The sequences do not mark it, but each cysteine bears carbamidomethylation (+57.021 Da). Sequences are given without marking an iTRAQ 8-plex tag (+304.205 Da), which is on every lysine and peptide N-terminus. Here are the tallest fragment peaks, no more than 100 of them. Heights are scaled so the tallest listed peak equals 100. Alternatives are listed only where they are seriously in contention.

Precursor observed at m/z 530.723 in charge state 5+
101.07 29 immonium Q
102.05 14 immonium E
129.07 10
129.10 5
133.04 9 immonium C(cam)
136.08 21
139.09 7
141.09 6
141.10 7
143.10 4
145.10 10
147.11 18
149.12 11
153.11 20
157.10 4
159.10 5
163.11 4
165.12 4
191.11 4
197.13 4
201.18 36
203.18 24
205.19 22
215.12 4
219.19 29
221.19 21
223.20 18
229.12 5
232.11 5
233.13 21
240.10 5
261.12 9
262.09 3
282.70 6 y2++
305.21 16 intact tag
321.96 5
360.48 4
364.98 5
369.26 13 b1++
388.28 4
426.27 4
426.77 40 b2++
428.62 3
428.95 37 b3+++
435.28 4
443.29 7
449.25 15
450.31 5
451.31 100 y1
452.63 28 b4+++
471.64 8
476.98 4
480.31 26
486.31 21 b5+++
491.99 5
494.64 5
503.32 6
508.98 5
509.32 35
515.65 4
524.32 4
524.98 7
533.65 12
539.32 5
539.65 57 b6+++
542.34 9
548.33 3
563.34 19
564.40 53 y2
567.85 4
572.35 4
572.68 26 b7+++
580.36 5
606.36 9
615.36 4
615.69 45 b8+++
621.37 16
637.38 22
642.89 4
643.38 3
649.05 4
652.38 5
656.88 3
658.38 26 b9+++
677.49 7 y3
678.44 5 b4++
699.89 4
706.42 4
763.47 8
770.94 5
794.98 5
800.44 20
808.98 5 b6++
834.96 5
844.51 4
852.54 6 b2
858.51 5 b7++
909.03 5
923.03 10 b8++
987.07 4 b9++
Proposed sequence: KDKATCVEQILK
Posterior probability: 99%
Molecular formula: C89[13C]28H205N29[15N]4O32S
Calculated mass: 2648.5970 Da
Cleavages seen: 11 of 11
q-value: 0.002
Measured neutral mass: 2648.579 Da
Residues the ladder does not order: none

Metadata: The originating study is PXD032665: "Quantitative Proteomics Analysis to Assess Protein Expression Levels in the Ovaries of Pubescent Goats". The sample is from Capra hircus. The sample: strain: Anhui white goat; material: ovary; itraq mix: prepubertal and pubertal ovaries. Digested with trypsin. MS/MS acquired on Q Exactive HF.